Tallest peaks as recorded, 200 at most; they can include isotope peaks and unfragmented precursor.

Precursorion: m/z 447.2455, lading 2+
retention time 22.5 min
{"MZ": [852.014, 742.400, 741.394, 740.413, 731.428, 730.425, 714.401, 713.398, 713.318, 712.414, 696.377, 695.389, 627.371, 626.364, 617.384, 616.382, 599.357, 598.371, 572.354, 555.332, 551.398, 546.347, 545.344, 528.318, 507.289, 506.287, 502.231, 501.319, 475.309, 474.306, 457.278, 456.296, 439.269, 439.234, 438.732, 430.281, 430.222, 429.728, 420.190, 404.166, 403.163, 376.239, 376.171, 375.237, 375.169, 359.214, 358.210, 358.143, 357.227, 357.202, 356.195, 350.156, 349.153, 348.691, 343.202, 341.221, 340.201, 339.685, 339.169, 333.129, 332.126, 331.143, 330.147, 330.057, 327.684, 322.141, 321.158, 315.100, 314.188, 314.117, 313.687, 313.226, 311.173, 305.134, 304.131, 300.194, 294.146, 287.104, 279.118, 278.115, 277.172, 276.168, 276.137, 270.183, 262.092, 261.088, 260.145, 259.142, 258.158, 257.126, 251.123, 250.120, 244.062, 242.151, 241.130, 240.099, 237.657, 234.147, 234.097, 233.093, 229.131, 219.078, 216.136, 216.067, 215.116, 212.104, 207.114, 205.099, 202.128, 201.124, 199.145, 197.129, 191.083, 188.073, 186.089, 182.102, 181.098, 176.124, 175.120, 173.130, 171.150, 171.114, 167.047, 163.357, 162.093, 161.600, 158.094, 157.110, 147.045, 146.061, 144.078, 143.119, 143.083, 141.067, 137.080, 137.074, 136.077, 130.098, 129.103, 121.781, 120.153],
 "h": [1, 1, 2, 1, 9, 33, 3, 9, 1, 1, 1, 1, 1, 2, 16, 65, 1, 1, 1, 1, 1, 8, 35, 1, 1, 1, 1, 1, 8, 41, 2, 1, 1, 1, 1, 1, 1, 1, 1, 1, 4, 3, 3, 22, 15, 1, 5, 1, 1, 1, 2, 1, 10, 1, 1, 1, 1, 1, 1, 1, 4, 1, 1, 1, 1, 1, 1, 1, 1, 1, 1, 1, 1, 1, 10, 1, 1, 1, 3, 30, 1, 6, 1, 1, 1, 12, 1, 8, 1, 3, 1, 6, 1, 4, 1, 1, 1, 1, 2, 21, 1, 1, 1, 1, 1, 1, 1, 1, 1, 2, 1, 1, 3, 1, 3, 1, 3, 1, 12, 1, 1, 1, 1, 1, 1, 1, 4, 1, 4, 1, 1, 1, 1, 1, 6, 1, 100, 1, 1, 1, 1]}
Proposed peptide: YNAAVVTR
Estimated probability: 0.99
Runners-up: none
Modifications: none | Error: -0.2 ppm | Backbone bonds with an ion: 7 of 7 | From protein: Coatomer subunit beta' (LOC113504086, A0A7E5WNS7) | Location: 498-505 | Protein's organism: Trichoplusia ni | Observed mass: 892.476 Da
Assignments: 136.077 (imm Y); 137.080 (imm Y iso1); 143.083 (int AA); 143.119 (int AV-CO); 157.110 (y1-H2O); 158.094 (y1-NH3); 171.114 (int AV); 171.150 (int VV-CO); 173.130 (int VT-CO); 175.120 (y1); 176.124 (y1 iso1); 186.089 (int NA); 199.145 (int VV); 201.124 (int VT); 202.128 (int VT iso1); 237.657 (y4 2+); 242.151 (int AAV); 250.120 (a2); 251.123 (a2 iso1); 257.126 (int NAA); 258.158 (y2-H2O); 259.142 (y2-NH3); 260.145 (y2-NH3 iso1); 261.088 (b2-NH3); 262.092 (b2-NH3 iso1); 270.183 (int AVV); 276.168 (y2); 277.172 (y2 iso1); 278.115 (b2); 279.118 (b2 iso1); 300.194 (int VVT); 321.158 (a3); 331.143 (b3-H2O); 332.126 (b3-NH3); 333.129 (b3-NH3 iso1); 341.221 (int AAVV); 349.153 (b3); 350.156 (b3 iso1); 356.195 (int NAAV); 357.202 (int NAAV iso1); 357.227 (y3-H2O); 358.210 (y3-NH3); 359.214 (y3-NH3 iso1); 375.237 (y3); 376.239 (y3 iso1); 403.163 (b4-NH3); 404.166 (b4-NH3 iso1); 420.190 (b4); 438.732 (prec-NH3 2+); 439.234 (prec-NH3 2+ iso1); 456.296 (y4-H2O); 457.278 (y4-NH3); 474.306 (y4); 475.309 (y4 iso1); 502.231 (b5-NH3); 528.318 (y5-NH3); 545.344 (y5); 546.347 (y5 iso1); 598.371 (y6-H2O); 599.357 (y6-NH3); 616.382 (y6); 617.384 (y6 iso1); 712.414 (y7-H2O); 713.398 (y7-NH3); 714.401 (y7-NH3 iso1); 730.425 (y7); 731.428 (y7 iso1)

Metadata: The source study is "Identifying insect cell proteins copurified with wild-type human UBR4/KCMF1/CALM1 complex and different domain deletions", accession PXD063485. Biological source: Trichoplusia ni. The sample: strain: High Five cells; material: purified recombinant human UBR4/KCMF1/CALM1 complex with copurified insect proteins; extract: HisTrap affinity and size-exclusion purification. The peptides come from proteins digested with trypsin. Setup: Orbitrap Exploris 480, HCD.